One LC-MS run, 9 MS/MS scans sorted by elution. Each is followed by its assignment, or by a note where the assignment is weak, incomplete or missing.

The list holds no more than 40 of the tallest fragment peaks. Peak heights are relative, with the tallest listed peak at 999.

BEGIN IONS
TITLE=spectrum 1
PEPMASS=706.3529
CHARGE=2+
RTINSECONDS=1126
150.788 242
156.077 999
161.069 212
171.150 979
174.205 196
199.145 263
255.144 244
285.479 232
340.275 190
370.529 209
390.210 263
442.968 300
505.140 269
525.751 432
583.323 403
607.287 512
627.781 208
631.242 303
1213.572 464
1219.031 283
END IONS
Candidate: VVYSDQHSIQVH (very likely)
Peak labels: 156.077 is y1, 255.144 is y2, 583.323 is y5, 525.751 is y9 2+, 1213.572 is y10, 607.287 is y10 2+, 199.145 is b2, 171.150 is a2

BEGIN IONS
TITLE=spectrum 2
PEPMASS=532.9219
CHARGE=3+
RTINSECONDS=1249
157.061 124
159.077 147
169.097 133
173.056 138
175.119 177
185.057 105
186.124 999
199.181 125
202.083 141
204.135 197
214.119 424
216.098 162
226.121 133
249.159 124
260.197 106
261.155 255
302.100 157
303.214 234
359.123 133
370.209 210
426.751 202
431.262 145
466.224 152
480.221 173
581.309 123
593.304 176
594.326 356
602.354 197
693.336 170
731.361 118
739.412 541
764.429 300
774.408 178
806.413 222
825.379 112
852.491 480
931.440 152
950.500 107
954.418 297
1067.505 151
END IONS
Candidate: SNTNLIEEDYDKR (near certain)
Peak labels: 175.119 is y1, 303.214 is y2, 581.309 is y4, 825.379 is y6, 954.418 is y7, 1067.505 is y8, 202.083 is b2, 185.057 is b2-NH3

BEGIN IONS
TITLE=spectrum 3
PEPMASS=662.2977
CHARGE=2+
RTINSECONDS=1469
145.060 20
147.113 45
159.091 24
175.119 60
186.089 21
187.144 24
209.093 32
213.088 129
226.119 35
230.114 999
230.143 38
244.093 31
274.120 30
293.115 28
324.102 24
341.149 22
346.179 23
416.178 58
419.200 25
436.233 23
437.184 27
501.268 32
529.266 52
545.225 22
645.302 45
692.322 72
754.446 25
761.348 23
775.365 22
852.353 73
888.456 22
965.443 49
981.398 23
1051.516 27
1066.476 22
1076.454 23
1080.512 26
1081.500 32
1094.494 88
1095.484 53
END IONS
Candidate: DKGDIYC[+57.0215]IEPN (near certain)
Peak labels: 230.114 is y2, 416.178 is b4, 529.266 is b5, 692.322 is b6, 852.353 is b7, 965.443 is b8, 1094.494 is b9, 213.088 is y2-NH3, 341.149 is y3-H2O, 226.119 is b2-H2O, 1076.454 is b9-H2O, 501.268 is a5, 274.120 is internal-C[+57.0215]I, 324.102 is internal-YC[+57.0215], 437.184 is internal-IYC[+57.0215]

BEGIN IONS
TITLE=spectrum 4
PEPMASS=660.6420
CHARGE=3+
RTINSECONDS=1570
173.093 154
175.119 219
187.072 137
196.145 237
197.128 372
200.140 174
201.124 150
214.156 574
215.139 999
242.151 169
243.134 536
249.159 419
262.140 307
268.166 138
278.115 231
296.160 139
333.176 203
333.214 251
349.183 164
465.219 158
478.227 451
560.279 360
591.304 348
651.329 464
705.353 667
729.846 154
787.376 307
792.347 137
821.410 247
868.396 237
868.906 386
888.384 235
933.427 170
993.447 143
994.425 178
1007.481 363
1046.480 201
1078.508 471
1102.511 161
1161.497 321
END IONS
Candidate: DGLSFHSSDTNINIESSR picked at isotope +1 (very likely)
Peak labels: 175.119 is y1, 349.183 is y3, 478.227 is y4, 591.304 is y5, 296.160 is y5 2+, 705.353 is y6

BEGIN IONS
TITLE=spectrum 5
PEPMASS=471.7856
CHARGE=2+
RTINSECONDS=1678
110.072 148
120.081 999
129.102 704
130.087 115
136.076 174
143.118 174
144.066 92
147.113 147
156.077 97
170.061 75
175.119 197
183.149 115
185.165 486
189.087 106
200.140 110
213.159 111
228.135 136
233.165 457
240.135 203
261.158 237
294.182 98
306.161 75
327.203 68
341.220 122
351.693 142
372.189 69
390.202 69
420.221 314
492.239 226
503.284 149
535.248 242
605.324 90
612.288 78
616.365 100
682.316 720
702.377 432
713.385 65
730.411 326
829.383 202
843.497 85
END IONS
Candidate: VLNLLENK (near certain)
Peak labels: 147.113 is y1, 261.158 is y2, 390.202 is y3, 503.284 is y4, 616.365 is y5, 730.411 is y6, 843.497 is y7, 213.159 is b2, 327.203 is b3, 129.102 is y1-H2O, 130.087 is y1-NH3, 372.189 is y3-H2O, 713.385 is y6-NH3, 185.165 is a2, 341.220 is internal-LNL

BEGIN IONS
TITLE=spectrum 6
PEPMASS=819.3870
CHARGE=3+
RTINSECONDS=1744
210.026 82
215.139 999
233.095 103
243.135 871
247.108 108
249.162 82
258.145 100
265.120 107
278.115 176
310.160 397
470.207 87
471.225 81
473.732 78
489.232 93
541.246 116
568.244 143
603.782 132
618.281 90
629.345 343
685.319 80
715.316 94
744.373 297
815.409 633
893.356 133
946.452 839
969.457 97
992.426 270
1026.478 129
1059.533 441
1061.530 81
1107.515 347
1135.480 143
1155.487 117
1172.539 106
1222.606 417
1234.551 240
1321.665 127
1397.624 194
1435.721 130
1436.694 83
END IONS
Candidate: LEYNYNSHNVYIMADK[+226.0776]QK (very likely)
Peak labels: 629.345 is y3, 744.373 is y4, 815.409 is y5, 946.452 is y6, 473.732 is y6 2+, 1059.533 is y7, 1222.606 is y8, 1321.665 is y9, 1435.721 is y10, 1107.515 is y16 2+, 243.135 is b2, 1135.480 is b9, 568.244 is b9 2+, 1234.551 is b10, 1397.624 is b11, 258.145 is y2-NH3, 215.139 is a2, 278.115 is internal-YN, 470.207 is internal-DK[+226.0776], 541.246 is internal-ADK[+226.0776]

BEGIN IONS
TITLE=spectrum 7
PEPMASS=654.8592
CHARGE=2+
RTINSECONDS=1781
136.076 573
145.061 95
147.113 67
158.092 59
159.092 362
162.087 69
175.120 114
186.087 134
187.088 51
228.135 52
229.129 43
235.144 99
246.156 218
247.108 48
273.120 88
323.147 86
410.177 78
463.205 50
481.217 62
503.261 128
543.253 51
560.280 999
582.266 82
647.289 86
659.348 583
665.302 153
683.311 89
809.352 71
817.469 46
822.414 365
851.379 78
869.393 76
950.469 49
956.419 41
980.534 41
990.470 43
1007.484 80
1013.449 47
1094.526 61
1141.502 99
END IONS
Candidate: LNTYESIELVK (toss-up)
Peak labels: 147.113 is y1, 817.469 is y7, 980.534 is y8, 228.135 is b2, 136.076 is immonium Y

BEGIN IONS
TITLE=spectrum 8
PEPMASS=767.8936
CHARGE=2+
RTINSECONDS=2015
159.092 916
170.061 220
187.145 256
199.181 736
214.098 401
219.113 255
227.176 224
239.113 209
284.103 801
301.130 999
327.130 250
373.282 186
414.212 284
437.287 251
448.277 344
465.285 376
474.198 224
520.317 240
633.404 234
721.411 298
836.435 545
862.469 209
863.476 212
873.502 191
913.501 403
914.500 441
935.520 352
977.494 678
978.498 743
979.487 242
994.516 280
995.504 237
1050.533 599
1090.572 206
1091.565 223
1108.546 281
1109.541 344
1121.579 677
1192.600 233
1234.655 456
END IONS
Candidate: WNLADVDSSVSLTK (near certain)
Peak labels: 448.277 is y4, 721.411 is y7, 836.435 is y8, 1050.533 is y10, 1121.579 is y11, 1234.655 is y12, 301.130 is b2, 414.212 is b3, 284.103 is b2-NH3, 159.092 is immonium W

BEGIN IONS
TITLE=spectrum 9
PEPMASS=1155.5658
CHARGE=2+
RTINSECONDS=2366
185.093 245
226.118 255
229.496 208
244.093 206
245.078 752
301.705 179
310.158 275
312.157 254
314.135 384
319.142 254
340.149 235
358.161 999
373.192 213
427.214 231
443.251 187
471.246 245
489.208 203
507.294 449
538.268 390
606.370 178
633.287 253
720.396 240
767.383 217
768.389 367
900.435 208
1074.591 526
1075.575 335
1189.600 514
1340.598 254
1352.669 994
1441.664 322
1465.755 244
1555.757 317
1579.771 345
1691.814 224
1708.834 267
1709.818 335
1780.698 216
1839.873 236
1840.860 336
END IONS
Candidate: EDIIMENLYDK[+226.0776]NVNFVK (very likely)
Peak labels: 507.294 is y4, 606.370 is y5, 720.396 is y6, 1074.591 is y7, 1189.600 is y8, 1352.669 is y9, 1465.755 is y10, 1579.771 is y11, 1708.834 is y12, 1839.873 is y13, 245.078 is b2, 358.161 is b3, 471.246 is b4, 1691.814 is y12-NH3, 340.149 is b3-H2O, 443.251 is a4, 244.093 is internal-EN

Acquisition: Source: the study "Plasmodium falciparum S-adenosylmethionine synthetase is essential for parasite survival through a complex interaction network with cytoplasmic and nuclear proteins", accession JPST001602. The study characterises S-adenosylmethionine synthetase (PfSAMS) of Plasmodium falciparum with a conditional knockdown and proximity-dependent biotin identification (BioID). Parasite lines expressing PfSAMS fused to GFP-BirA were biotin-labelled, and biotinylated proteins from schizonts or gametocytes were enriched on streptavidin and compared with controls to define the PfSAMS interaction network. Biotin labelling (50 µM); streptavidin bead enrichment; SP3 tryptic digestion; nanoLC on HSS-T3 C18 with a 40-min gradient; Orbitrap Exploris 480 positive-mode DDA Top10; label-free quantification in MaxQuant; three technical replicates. Sample details: organism: Plasmodium falciparum; strain: NF54; extract: streptavidin pull-down of biotinylated proteins; method: nanoLC-MS/MS Orbitrap Exploris 480 DDA positive mode. The peptides result from digestion with trypsin. MS/MS fragmentation: HCD.